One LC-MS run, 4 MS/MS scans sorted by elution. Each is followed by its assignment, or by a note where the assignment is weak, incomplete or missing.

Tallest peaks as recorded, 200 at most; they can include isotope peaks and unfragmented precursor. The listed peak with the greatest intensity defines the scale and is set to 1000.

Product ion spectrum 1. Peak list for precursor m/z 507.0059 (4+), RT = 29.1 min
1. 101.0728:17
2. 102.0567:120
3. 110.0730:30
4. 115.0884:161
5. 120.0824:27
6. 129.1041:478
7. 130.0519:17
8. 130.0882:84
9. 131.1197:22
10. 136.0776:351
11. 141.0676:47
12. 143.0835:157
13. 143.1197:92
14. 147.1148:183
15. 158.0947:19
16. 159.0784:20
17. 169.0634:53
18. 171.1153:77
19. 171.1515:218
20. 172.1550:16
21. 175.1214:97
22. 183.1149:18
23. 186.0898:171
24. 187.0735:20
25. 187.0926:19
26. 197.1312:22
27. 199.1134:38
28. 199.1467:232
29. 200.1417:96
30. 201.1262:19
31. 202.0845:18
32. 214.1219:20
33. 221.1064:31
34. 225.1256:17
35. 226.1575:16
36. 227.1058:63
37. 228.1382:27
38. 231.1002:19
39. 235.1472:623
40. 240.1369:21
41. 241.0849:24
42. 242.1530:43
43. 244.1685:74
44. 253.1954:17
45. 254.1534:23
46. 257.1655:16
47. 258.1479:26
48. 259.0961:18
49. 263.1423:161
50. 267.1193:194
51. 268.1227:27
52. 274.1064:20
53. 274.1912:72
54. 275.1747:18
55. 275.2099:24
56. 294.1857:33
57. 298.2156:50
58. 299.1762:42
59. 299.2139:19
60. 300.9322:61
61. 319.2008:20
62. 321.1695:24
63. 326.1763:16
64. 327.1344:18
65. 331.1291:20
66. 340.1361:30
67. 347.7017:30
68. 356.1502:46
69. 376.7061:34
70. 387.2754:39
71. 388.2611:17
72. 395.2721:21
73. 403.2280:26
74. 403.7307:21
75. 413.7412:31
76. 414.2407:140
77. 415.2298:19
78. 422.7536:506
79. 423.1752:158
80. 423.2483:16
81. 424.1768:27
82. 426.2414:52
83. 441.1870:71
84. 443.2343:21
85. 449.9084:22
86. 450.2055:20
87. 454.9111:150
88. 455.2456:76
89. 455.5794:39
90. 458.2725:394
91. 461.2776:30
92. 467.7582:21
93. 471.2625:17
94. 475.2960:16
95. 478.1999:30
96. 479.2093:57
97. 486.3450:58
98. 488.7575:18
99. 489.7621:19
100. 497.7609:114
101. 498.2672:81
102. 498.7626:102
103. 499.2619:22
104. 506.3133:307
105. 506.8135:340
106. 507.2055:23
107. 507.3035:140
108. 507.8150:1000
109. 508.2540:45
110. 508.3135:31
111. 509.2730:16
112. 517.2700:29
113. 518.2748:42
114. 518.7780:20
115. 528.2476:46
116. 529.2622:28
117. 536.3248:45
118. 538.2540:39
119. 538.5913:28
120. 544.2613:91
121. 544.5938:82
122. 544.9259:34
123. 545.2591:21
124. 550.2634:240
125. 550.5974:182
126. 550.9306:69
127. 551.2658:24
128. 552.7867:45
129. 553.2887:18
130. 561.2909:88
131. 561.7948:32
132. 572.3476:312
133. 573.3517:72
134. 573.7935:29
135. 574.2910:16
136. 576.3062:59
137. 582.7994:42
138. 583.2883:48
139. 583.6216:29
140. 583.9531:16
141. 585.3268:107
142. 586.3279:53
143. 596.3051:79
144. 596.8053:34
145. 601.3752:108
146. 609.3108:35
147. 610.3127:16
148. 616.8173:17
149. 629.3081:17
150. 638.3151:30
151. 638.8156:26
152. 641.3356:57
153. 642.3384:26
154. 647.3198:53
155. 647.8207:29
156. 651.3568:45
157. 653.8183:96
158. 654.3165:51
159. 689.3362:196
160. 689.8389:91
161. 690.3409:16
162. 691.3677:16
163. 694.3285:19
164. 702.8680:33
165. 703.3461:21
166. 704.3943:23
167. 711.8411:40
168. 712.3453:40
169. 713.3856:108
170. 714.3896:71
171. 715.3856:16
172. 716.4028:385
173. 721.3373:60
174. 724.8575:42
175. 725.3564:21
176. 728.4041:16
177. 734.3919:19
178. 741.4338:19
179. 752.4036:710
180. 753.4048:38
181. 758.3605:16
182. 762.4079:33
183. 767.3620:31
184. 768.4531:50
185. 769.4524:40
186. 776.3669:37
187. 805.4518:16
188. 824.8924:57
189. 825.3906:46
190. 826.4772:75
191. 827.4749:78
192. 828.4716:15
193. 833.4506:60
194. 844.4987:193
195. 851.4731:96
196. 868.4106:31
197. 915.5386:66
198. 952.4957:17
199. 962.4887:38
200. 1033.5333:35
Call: unassigned

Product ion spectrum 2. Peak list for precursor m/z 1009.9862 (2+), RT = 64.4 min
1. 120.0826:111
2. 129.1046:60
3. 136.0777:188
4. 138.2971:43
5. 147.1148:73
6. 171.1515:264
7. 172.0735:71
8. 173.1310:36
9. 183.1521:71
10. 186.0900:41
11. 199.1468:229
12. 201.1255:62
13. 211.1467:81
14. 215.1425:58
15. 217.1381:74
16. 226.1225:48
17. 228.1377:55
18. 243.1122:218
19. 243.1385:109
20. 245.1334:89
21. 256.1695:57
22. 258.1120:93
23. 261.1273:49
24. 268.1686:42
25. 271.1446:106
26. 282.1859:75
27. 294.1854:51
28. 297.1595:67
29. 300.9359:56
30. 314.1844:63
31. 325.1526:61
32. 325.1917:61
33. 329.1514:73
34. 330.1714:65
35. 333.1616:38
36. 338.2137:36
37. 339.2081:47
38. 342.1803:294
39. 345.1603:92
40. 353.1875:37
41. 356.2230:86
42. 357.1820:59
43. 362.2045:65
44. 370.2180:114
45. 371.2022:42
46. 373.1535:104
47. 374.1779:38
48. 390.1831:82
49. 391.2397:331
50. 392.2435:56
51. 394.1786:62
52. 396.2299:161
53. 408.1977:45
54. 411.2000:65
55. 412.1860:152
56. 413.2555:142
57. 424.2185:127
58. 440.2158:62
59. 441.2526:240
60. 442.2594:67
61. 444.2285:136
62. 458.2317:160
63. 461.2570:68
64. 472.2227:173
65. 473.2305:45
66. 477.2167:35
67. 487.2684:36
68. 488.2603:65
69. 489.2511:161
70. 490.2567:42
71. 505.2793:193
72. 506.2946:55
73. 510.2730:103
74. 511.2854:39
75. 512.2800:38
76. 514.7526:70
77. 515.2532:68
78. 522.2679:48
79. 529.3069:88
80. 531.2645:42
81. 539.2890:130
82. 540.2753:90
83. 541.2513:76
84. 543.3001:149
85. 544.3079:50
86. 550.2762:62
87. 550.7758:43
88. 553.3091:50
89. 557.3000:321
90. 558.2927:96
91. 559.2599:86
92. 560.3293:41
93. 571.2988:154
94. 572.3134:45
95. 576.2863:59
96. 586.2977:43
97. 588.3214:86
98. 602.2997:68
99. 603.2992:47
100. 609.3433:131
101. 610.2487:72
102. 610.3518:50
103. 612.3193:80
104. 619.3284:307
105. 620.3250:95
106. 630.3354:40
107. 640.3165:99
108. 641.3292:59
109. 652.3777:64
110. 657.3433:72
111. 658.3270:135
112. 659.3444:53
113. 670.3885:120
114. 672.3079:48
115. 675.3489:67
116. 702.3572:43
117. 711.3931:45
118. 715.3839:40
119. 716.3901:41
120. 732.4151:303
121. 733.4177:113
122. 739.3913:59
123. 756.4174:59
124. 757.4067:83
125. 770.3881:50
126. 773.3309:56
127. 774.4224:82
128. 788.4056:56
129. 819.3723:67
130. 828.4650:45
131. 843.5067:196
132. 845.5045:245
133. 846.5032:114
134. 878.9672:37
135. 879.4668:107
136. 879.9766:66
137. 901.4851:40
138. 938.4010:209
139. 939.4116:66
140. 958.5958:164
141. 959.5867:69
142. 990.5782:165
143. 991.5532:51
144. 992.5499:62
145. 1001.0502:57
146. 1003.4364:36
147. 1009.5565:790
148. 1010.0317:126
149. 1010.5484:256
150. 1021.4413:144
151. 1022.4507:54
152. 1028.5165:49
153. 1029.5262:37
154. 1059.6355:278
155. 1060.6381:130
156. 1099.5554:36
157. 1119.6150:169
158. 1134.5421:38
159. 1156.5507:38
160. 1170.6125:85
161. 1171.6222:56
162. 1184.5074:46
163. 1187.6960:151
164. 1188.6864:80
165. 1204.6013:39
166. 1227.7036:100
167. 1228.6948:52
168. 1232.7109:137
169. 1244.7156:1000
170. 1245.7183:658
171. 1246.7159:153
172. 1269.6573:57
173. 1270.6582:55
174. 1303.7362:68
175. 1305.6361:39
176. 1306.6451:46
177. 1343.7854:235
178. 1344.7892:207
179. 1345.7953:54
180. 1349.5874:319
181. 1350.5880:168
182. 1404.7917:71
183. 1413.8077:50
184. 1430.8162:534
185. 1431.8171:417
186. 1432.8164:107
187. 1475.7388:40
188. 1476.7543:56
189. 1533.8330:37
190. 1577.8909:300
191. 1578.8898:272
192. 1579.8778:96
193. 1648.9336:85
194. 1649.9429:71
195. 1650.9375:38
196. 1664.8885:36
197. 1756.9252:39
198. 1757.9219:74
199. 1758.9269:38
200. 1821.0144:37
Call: SLEQVIPQGEPYFSDYF
Estimated confidence: fairly high
PTMs: none; Formula: C95H131N19O30; Explained intensity: 11%; Backbone bonds with an ion: 7 of 16; Protein's organism: Carnobacterium maltaromaticum; Order not fixed by the main ion series: S1-L2, P7-E10, P11-D15, Y16-F17
Fragment ions:
120.0826 immonium F
136.0777 immonium Y
173.1310 a2
201.1255 b2
329.1514 y2
330.1714 b3
440.2158 b4-18
458.2317 b4
529.3069 a5
539.2890 b5-18
540.2753 b5-17
557.3000 b5
652.3777 b6-18
670.3885 b6
938.4010 y7
939.4116 y7 isotope
1349.5874 y11
1350.5880 y11 isotope

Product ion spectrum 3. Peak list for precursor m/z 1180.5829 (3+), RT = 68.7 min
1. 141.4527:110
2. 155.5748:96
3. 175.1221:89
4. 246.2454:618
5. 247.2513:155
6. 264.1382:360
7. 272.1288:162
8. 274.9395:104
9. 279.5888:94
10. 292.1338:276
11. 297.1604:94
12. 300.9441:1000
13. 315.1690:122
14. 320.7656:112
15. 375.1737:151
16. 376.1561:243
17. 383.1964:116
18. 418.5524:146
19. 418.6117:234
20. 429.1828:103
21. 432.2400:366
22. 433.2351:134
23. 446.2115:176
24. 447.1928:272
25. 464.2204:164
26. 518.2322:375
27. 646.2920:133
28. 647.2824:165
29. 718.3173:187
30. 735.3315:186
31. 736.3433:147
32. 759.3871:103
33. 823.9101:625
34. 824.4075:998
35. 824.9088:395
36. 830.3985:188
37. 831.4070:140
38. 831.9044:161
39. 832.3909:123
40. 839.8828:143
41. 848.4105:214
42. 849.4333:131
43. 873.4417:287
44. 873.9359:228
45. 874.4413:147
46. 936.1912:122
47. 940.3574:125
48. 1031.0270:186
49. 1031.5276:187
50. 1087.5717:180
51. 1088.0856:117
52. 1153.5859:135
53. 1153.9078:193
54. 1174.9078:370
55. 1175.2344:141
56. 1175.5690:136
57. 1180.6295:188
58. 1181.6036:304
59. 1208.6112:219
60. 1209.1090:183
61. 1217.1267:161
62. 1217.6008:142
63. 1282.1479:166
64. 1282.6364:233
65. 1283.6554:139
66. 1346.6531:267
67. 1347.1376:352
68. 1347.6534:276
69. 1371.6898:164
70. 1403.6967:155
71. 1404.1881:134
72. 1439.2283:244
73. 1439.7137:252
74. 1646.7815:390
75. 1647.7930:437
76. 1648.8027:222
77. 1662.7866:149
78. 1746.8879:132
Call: QYTAAEALEM[+15.9949]GWINTVVPVADVEKETMDWAR
Estimated confidence: fairly high
PTMs: oxidation on M10; Formula: C156H239N39O51S2; Explained intensity: 53%; Backbone bonds with an ion: 11 of 30; Protein's organism: Carnobacterium maltaromaticum; Order not fixed by the main ion series: Q1-Y2, T3-A4, A5-A7, G11-V16, P18-D28
Fragment ions:
175.1221 y1
264.1382 a2
272.1288 int AAE
292.1338 b2
297.1604 int NTV-18
315.1690 int NTV
375.1737 b3-18
376.1561 b3-17
383.1964 int PVAD
432.2400 y3
446.2115 b4-18
447.1928 b4-17
464.2204 b4
518.2322 b5-17
646.2920 b6-18
647.2824 b6-17
718.3173 b7-17
735.3315 b7
823.9101 y14^2
824.4075 y14^2 isotope
824.9088 y14^2 2nd isotope
830.3985 b8-18
831.4070 b8-18 isotope
848.4105 b8
873.4417 y15^2
873.9359 y15^2 isotope
874.4413 y15^2 2nd isotope
1174.9078 parent-17^3
1175.2344 parent-17^3 isotope
1175.5690 parent-17^3 2nd isotope
1208.6112 y21^2
1209.1090 y21^2 isotope
1282.1479 y22^2
1346.6531 y23^2
1646.7815 y14
1647.7930 b29^2

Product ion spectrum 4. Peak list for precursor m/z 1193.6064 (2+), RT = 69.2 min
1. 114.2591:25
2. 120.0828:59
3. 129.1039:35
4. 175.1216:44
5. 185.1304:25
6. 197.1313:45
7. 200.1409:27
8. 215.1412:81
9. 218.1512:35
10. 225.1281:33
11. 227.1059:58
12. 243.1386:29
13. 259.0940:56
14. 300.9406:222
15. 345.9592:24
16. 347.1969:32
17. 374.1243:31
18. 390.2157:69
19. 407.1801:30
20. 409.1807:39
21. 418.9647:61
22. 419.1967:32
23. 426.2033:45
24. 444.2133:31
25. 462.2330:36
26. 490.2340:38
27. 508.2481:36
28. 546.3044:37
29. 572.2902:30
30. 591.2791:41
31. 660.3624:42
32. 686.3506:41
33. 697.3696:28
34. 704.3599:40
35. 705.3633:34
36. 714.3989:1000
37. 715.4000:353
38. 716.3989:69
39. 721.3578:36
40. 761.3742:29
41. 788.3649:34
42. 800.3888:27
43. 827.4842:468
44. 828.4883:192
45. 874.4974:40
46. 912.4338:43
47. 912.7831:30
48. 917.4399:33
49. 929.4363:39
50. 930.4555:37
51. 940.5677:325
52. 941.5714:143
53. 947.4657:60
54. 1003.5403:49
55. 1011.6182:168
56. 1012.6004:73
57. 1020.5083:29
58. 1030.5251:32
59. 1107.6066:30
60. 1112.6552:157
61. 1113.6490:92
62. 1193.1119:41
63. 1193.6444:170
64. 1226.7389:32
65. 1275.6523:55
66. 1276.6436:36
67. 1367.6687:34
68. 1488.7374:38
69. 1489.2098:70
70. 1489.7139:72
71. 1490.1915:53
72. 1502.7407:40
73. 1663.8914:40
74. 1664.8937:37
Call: no confident match

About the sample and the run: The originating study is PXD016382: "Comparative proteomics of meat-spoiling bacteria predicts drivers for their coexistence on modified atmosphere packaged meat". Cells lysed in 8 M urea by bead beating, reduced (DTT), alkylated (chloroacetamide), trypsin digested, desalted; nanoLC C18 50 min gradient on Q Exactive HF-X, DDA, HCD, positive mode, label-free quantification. Enzyme used for proteolysis: trypsin. Spectra were acquired by HCD fragmentation; the instrument was Q Exactive HF-X.